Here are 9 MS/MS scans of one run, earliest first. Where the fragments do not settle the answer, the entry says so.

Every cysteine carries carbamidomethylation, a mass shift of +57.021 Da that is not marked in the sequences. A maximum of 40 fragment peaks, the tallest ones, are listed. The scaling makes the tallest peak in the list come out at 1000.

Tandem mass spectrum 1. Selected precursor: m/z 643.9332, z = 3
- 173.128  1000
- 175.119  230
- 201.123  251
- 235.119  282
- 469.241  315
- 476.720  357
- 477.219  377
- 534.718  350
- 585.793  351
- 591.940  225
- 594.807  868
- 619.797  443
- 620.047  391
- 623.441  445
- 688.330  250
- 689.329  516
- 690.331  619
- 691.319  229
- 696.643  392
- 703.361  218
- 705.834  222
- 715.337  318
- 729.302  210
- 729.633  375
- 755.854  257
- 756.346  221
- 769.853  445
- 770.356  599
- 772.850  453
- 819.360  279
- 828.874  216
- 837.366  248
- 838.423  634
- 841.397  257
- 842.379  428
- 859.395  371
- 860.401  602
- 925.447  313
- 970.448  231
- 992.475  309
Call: GTEDGSGS(ph)PHSPPHLCSK (0.65); GTEDGS(ph)GSPHSPPHLCSK (0.15); GTEDGSGSPHS(ph)PPHLCSK (0.10)
Protein's organism: Mus musculus
Peak assignments (first sequence): 838.423 y7 | 925.447 y8 | 715.337 y14-H3PO4++ | 772.850 y15-H3PO4++ | 837.366 y16-H3PO4++

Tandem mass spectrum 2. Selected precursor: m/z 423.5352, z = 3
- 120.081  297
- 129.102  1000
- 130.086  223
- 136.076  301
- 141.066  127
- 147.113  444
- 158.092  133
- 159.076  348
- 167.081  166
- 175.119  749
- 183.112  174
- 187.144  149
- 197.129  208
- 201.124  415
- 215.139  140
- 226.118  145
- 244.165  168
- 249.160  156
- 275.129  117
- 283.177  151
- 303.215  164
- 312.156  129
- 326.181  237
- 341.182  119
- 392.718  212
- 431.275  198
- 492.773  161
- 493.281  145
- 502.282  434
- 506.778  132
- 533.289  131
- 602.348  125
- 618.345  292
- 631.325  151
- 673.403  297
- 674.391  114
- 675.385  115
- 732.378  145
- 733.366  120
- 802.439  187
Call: DAS(ph)LEELQKR (0.99)
Peak assignments: 175.119 y1 | 303.215 y2 | 431.275 y3 | 673.403 y5 | 802.439 y6 | 158.092 y1-NH3 | 392.718 y6-H2O++ | 159.076 a2

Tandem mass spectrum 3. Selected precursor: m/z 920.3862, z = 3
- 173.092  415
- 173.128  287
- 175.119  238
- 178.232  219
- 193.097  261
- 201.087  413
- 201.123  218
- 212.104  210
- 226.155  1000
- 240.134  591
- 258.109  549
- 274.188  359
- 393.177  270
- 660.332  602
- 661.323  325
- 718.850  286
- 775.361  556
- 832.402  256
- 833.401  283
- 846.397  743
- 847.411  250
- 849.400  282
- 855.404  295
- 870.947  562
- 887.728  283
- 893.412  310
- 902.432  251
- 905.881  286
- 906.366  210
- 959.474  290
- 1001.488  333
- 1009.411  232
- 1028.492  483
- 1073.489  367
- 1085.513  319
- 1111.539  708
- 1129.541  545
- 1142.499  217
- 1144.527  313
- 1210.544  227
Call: AEGYEKTDDVS(ph)EKTS(ph)LADQEEVR (0.90)
Protein's organism: Mus musculus
Peak assignments: 175.119 y1 | 274.188 y2 | 660.332 y5 | 775.361 y6 | 846.397 y7 | 959.474 y8 | 201.087 b2 | 258.109 b3 | 1009.411 b9 | 1028.492 y9-H3PO4 | 1129.541 y10-H3PO4 | 173.092 a2 | 887.728 precursor-H3PO4+++

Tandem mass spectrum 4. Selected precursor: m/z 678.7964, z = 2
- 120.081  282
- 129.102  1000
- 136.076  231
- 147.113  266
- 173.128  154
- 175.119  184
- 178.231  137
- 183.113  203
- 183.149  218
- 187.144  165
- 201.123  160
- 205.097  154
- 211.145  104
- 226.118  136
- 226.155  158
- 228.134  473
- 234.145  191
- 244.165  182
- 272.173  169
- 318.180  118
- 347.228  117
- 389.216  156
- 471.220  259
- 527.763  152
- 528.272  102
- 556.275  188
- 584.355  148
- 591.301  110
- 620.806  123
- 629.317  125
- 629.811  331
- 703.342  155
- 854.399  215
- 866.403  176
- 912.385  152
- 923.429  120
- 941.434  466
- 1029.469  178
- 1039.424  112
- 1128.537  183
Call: FGISGS(ph)HEDLSK (0.90); FGIS(ph)GSHEDLSK (0.05)
Protein's organism: Mus musculus
Peak assignments (first sequence): 147.113 y1 | 234.145 y2 | 347.228 y3 | 591.301 y5 | 1039.424 y9 | 205.097 b2 | 318.180 b3 | 129.102 y1-H2O | 854.399 y8-H3PO4 | 941.434 y9-H3PO4 | 471.220 y9-H3PO4++ | 527.763 y10-H3PO4++ | 556.275 y11-H3PO4++ | 912.385 b9-H3PO4 | 629.811 precursor-H3PO4++ | 120.081 immonium F

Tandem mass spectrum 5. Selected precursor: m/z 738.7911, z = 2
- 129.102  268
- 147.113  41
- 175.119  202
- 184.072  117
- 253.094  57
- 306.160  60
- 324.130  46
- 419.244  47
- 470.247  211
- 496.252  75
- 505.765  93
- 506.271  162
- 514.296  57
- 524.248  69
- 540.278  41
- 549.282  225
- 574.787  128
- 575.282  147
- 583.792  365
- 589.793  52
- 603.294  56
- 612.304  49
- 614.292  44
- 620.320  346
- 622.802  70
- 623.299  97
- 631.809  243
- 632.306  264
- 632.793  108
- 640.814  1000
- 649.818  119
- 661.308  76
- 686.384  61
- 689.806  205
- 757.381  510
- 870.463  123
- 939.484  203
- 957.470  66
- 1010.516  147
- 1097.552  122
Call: GGS(ph)SAS(ph)LHNSLMR (0.98)
Protein's organism: Mus musculus
Peak assignments: 175.119 y1 | 306.160 y2 | 419.244 y3 | 620.320 y5 | 757.381 y6 | 870.463 y7 | 603.294 y5-NH3 | 939.484 y8-H3PO4 | 470.247 y8-H3PO4++ | 1010.516 y9-H3PO4 | 505.765 y9-H3PO4++ | 1097.552 y10-H3PO4 | 549.282 y10-H3PO4++ | 184.072 b3-H3PO4 | 689.806 precursor-H3PO4++

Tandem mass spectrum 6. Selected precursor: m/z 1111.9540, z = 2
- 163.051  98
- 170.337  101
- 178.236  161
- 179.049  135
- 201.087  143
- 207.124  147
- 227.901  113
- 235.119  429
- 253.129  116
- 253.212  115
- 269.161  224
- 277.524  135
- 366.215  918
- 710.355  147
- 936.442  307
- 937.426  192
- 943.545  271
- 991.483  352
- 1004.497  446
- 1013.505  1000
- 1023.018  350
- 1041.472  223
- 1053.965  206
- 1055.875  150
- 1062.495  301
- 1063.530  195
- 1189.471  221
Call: AEDSYTSQHTS(ph)PESEGAPHL (0.55); AEDSYTSQHT(ph)SPESEGAPHL (0.15); AEDSYTS(ph)QHTSPESEGAPHL (0.10); AEDS(ph)YTSQHTSPESEGAPHL (0.05)
Protein's organism: Mus musculus
Peak assignments (first sequence): 269.161 y2 | 366.215 y3 | 710.355 y7 | 936.442 y9 | 201.087 b2 | 1189.471 b11-H3PO4

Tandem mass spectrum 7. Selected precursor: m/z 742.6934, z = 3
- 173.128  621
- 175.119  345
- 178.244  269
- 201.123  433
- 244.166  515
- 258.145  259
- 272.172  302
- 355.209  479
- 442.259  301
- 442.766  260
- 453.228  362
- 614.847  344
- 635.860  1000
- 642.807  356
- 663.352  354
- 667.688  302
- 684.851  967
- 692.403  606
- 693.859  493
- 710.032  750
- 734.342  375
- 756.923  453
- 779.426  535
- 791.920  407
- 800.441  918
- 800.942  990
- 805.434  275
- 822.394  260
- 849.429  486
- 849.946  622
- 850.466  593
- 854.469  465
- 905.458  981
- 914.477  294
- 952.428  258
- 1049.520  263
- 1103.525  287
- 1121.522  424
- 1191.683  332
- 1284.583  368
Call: GAGDEVSELPAPARS(ph)PPRSPR (0.85); GAGDEVSELPAPARSPPRS(ph)PR (0.15)
Protein's organism: Mus musculus
Peak assignments (first sequence): 175.119 y1 | 272.172 y2 | 355.209 y6++ | 684.851 y12++ | 849.429 y15++ | 635.860 y12-H3PO4++ | 692.403 y13-H3PO4++ | 756.923 y14-H3PO4++ | 800.441 y15-H3PO4++ | 710.032 precursor-H3PO4+++ | 800.942 y15-H3PO4++ isotope

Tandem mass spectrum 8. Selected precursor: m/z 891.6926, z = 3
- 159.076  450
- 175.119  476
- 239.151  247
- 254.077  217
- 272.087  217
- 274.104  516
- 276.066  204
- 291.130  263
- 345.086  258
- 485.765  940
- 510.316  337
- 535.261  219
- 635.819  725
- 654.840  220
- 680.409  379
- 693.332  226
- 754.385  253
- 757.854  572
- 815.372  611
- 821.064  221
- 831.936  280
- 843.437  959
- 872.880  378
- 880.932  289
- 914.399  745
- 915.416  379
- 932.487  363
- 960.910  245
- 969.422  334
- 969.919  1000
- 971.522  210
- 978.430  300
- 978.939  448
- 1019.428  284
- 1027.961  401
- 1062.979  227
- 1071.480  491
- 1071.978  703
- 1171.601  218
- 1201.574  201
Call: SADCSVQT(ph)DDEDNADWEQPVRR (0.99)
Protein's organism: Mus musculus
Peak assignments: 175.119 y1 | 485.765 y7++ | 635.819 y10++ | 693.332 y11++ | 757.854 y12++ | 815.372 y13++ | 872.880 y14++ | 159.076 b2 | 274.104 b3 | 510.316 y4-NH3 | 914.399 y15-H3PO4++ | 978.430 y16-H3PO4++ | 1027.961 y17-H3PO4++ | 1071.480 y18-H3PO4++ | 276.066 internal DC | 978.939 y16-H3PO4++ isotope | 1071.978 y18-H3PO4++ isotope

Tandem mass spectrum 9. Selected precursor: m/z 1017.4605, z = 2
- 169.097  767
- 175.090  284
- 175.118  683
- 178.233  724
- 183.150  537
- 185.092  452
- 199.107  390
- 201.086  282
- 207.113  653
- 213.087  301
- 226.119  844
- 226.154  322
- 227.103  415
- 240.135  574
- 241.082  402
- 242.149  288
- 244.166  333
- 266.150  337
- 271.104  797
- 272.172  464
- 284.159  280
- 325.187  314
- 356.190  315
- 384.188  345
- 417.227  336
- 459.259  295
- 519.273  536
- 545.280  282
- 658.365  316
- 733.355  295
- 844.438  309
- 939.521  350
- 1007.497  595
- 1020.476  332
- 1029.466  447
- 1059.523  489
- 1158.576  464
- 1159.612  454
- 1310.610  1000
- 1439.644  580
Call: S(ph)NSLLESTDYWLQNQR (0.60); SNS(ph)LLESTDYWLQNQR (0.30)
Protein's organism: Mus musculus
Peak assignments (first sequence): 175.118 y1 | 417.227 y3 | 545.280 y4 | 658.365 y5 | 844.438 y6 | 1007.497 y7 | 1310.610 y10 | 1439.644 y11 | 271.104 b3-H3PO4 | 384.188 b4-H3PO4 | 356.190 internal LQN

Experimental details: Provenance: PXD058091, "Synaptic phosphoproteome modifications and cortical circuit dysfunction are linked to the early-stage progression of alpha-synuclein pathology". The analysed material came from Mus musculus. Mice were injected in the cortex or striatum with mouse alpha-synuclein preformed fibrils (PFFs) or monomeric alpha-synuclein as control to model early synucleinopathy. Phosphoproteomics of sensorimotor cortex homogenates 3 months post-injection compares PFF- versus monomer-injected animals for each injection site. Experimental condition: strain: C57; material: sensorimotor cortex homogenate; treatment: monomeric alpha-synuclein (control); time: 3 months post-injection; extract: phosphopeptide enrichment (PolyMAC). Protease for the digest: trypsin. The instrument in this experiment was Orbitrap Fusion Lumos; ions were fragmented by HCD.